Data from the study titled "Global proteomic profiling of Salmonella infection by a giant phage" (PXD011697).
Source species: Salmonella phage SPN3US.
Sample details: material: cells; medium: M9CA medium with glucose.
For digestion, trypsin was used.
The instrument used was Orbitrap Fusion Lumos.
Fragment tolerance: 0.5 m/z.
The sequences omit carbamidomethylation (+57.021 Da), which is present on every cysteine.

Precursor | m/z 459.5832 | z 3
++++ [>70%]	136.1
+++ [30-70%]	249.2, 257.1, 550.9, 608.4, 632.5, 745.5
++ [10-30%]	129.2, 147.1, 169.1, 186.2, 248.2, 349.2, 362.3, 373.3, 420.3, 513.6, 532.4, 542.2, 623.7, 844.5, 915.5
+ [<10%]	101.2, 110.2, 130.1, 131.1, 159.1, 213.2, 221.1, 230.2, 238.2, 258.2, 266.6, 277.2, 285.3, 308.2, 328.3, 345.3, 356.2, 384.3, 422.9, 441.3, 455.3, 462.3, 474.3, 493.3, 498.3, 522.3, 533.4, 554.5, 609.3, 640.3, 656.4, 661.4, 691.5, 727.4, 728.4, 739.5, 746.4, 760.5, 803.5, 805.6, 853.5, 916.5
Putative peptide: IYGQAVHFVNTK (very strong, 99%)
Modified residues: none
Share of listed intensity explained: 60%
Ions assigned: 110.2 is immonium H; 129.2 is y1-H2O; 136.1 is immonium Y; 147.1 is y1; 230.2 is y2-H2O; 248.2 is y2; 249.2 is a2; 277.2 is b2; 362.3 is y3; 373.3 is y6²⁺; 422.9 is y7²⁺; 462.3 is b4; 522.3 is y9²⁺; 550.9 is y10²⁺; 608.4 is y5; 609.3 is y5 iso1; 632.5 is y11²⁺; 727.4 is y6-H2O; 745.5 is y6; 746.4 is y6 iso1; 844.5 is y7; 915.5 is y8